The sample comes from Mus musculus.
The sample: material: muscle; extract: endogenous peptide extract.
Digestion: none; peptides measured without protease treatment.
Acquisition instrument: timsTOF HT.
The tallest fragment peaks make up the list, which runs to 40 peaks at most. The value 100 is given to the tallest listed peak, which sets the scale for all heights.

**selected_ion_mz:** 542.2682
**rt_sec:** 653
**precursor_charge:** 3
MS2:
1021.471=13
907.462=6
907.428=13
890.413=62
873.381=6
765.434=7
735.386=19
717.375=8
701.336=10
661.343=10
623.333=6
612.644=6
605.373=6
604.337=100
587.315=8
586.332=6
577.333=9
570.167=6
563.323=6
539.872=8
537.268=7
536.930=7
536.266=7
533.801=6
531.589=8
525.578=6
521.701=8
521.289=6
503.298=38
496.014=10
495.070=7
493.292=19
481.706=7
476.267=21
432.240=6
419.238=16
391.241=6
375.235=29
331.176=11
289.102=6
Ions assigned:
375.235 y3
503.298 y4
604.337 y5
735.386 y6
907.428 y8
419.238 b3
476.267 b4
661.343 b6
331.176 b6^2
890.413 b9
1021.471 b10
586.332 y5-H2O
587.315 y5-NH3
717.375 y6-H2O
701.336 b7-NH3
873.381 b9-NH3
391.241 a3
536.266 p-H2O^3
Peptide: RVYGQGGGDMTQTRV
Estimated probability: 99%
Also possible: none in contention
Modified residues: none | Monoisotopic mass: 1623.7787 Da | Matched intensity: 71% | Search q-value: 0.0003 | Neutral mass: 1623.783 Da